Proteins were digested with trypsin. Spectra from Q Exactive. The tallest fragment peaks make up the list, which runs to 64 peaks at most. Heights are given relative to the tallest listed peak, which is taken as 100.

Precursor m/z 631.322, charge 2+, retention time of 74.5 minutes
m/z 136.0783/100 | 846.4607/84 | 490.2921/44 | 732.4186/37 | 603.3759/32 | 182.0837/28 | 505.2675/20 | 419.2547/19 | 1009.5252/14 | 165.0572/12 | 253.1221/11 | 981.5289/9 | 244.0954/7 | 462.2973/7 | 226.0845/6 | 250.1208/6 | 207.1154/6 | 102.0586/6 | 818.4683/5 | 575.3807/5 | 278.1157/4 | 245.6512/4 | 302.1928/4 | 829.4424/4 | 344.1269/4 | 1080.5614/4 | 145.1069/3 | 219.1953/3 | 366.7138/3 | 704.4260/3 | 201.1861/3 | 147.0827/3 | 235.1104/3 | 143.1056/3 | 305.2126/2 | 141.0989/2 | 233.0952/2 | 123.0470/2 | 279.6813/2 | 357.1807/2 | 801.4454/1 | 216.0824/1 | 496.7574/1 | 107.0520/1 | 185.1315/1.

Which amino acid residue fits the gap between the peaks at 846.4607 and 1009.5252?
gap=163.0645; residue=tyrosine (Y); residue mass=163.0633

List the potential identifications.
{"(itraq8)-NALENYAY": "99%"}

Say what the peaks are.
182.0837 -> y(1), 250.1208 -> internal NY-CO, 278.1157 -> internal NY, 305.2126 -> cleaved tag, 419.2547 -> b(1), 462.2973 -> a(2), 490.2921 -> b(2), 575.3807 -> a(3), 603.3759 -> b(3), 704.4260 -> a(4), 732.4186 -> b(4), 818.4683 -> a(5), 829.4424 -> b(5)-NH3, 846.4607 -> b(5), 981.5289 -> a(6), 1009.5252 -> b(6), 1080.5614 -> b(7)

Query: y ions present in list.
y1.

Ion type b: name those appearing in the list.
b1, b2, b3, b4, b5, b6 and b7.

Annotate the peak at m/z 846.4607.
The peak at m/z 846.4607 is assigned to b(5), which represents the first 5 residues (NALEN), charge 1+.